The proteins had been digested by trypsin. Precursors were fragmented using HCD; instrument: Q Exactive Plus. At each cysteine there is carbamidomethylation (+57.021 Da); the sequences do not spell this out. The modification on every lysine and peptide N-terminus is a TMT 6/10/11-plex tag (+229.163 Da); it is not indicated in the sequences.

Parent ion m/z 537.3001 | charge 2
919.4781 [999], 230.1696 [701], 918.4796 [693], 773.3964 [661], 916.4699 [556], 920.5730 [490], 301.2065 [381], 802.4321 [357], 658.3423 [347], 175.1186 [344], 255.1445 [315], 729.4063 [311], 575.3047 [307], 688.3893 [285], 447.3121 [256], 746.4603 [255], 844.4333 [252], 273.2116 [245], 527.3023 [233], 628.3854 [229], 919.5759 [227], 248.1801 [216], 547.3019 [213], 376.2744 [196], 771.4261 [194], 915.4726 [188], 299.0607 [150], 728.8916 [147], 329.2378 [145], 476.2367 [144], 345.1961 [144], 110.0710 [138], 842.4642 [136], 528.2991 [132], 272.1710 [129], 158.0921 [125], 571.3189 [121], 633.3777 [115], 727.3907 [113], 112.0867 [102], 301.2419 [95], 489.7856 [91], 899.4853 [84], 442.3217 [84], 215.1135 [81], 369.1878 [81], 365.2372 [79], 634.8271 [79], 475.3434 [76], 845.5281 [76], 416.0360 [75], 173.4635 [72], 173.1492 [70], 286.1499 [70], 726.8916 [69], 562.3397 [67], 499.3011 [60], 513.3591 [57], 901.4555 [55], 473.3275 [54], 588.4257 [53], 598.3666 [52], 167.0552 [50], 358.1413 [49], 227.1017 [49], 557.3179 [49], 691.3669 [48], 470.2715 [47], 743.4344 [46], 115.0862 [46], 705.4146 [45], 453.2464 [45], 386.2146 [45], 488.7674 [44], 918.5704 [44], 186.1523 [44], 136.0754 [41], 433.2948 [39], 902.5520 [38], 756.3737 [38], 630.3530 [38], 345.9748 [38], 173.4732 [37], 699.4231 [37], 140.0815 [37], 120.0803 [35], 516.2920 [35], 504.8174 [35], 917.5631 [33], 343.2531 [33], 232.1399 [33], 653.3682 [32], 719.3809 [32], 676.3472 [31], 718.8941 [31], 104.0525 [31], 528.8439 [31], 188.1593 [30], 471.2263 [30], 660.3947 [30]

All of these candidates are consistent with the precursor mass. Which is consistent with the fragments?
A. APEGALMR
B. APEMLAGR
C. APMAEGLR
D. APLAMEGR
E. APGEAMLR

Answer: B
Matched b and y ion counts: 7 for A, 11 for B, 5 for C, 7 for D and 5 for E.

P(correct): 99%
Fragment annotation:
ion	m/z
whole tag	230.1696
y7	773.3964
b1	301.2065
b4	658.3423
y1	175.1186
a1	273.2116
b3	527.3023
y5	547.3019
b5	771.4261
b6	842.4642
precursor-18(2+)	528.2991
y1-17	158.0921
R-17 immonium	112.0867
b7	899.4853
y2-17	215.1135
y3-17	286.1499
int. PEM	358.1413
a5	743.4344
y7-17	756.3737
y2	232.1399
y6	676.3472
M immonium	104.0525
int. PEML	471.2263